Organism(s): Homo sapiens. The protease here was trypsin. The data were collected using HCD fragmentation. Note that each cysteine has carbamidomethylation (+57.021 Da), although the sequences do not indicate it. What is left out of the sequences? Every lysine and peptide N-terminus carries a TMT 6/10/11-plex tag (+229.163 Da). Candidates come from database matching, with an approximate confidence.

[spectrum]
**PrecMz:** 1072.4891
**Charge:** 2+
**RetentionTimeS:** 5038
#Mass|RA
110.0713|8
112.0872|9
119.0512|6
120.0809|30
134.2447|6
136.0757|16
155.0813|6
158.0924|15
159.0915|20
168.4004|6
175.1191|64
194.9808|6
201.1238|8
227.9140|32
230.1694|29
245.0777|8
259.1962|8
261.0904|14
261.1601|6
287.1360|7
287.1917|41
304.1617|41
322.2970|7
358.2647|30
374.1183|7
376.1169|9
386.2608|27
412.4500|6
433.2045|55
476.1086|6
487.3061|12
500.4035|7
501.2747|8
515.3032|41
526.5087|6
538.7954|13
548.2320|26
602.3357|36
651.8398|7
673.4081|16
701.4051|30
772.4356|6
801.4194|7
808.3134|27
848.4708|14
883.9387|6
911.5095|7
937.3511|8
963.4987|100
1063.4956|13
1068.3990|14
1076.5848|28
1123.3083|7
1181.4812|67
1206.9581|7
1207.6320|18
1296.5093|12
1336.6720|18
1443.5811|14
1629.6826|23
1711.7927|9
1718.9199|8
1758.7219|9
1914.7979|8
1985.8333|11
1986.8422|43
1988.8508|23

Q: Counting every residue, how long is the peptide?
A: The peptide is 16 residues long.

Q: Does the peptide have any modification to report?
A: Modifications to report: none.

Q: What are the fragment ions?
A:
175.1191  y1
304.1617  y2
433.2045  y3
548.2320  y4
808.3134  y6
937.3511  y7
1068.3990  y8
1181.4812  y9
1296.5093  y10
1443.5811  y11
1629.6826  y13
1758.7219  y14
287.1917  b1
386.2608  b2
515.3032  b3
602.3357  b4
701.4051  b5
848.4708  b6
963.4987  b7
1076.5848  b8
1207.6320  b9
1336.6720  b10
1711.7927  b13
158.0924  y1-NH3
287.1360  y2-NH3
259.1962  a1
358.2647  a2
487.3061  a3
673.4081  a5
1063.4956  p-H2O++
245.0777  internal-ED
261.0904  internal-ME
374.1183  internal-EDE
376.1169  internal-MED
112.0872  imm. R-NH3
120.0809  imm. F
230.1694  cleaved tag

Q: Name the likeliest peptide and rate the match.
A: GVESVFDIMEMEDEER (prob. 99%)

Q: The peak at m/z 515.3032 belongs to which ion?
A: The ion b3 accounts for m/z 515.3032: the first 3 residues (GVE), charge 1+.

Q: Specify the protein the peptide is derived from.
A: U5 small nuclear ribonucleoprotein 200 kDa helicase (SNRNP200, O75643), residues 1978 to 1993.

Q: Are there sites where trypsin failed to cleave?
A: No.

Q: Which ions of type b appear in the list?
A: b1, b2, b3, b4, b5, b6, b7, b8, b9, b10 and b13.